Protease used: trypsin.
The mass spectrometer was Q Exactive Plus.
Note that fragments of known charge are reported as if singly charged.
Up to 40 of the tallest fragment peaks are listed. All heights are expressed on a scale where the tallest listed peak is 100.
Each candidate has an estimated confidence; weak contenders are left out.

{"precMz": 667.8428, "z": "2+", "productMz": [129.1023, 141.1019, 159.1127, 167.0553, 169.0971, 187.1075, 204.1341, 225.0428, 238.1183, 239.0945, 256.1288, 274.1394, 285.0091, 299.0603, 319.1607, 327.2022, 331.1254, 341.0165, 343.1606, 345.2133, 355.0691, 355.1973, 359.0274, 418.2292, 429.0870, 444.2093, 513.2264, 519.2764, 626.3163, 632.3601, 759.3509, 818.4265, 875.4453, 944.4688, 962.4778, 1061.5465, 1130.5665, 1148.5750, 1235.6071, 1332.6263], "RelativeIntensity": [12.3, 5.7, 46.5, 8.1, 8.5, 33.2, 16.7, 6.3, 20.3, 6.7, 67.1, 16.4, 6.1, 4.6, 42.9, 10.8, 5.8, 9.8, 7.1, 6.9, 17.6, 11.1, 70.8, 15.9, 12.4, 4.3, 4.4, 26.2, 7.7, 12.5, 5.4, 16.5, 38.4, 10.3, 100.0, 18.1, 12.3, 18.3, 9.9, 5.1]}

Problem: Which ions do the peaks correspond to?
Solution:
m/z 129.1023: y1-18
m/z 159.1127: a2
m/z 169.0971: b2-18
m/z 187.1075: b2
m/z 204.1341: y2
m/z 256.1288: b3-18
m/z 274.1394: b3
m/z 319.1607: y3
m/z 331.1254: SGGE internal
m/z 355.1973: b4-18
m/z 418.2292: y4
m/z 519.2764: y5
m/z 632.3601: y6
m/z 818.4265: y8
m/z 875.4453: y9
m/z 944.4688: y10-18
m/z 962.4778: y10
m/z 1061.5465: y11
m/z 1130.5665: y12-18
m/z 1148.5750: y12
m/z 1235.6071: y13

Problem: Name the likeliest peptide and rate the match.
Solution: VSSVSGGEITVN(deam)GK
Reliability: high, 99%